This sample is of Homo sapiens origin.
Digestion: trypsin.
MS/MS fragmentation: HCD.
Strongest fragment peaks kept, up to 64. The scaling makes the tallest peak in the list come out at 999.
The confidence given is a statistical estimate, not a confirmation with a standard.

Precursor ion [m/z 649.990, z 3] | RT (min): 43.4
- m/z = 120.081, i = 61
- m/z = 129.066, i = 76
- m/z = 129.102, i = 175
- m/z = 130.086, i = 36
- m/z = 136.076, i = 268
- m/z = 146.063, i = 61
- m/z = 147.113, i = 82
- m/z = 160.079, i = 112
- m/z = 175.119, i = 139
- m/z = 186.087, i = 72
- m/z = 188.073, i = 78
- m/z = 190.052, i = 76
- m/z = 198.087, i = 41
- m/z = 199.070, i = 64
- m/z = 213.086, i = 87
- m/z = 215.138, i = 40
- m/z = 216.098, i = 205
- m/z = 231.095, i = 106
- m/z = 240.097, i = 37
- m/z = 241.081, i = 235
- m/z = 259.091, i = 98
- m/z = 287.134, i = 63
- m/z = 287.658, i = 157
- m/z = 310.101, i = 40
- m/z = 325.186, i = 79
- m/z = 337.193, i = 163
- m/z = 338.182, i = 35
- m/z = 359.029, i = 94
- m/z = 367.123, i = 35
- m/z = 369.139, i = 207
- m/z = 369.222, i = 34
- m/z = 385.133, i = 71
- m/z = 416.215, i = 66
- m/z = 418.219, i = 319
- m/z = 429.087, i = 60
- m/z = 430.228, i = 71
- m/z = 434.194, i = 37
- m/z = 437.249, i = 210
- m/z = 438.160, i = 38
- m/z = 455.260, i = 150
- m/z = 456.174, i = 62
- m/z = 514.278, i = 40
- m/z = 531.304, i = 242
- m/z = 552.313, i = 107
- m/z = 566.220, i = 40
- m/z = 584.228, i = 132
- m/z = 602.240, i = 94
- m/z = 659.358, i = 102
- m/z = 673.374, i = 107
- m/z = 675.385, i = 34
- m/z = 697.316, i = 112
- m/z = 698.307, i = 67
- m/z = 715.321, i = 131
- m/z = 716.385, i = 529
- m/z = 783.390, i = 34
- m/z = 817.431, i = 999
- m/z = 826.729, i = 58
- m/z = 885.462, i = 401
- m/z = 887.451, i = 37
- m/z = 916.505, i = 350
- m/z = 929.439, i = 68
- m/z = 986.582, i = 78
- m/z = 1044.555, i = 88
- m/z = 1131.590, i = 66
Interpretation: EEQSQITSQVTGQIGWR isolated at M+1
P(correct): 90%
Runners-up: -
Elemental formula: C82H131N25O30; Theoretical neutral mass: 1945.9494 Da; Intensity explained: 59%
Ions assigned: 817.431 (y7); 716.385 (y6); 916.505 (y8); 418.219 (y3); 531.304 (y4); 241.081 (b2-H2O); 369.139 (b3-H2O); 216.098 (int. QS); 175.119 (y1); 584.228 (b5-H2O); 715.321 (b6); 697.316 (b6-H2O); 673.374 (y12^2); 231.095 (a2); 659.358 (y5); 259.091 (b2); 602.240 (b5); 1044.555 (y9); 186.087 (int. GQ); 430.228 (int. SQIT); 698.307 (b6-NH3); 1131.590 (y10); 416.215 (int. TSQV); 287.134 (int. TGQ); 456.174 (b4-H2O); 198.087 (int. QS-H2O); 514.278 (y4-NH3); 215.138 (int. IT)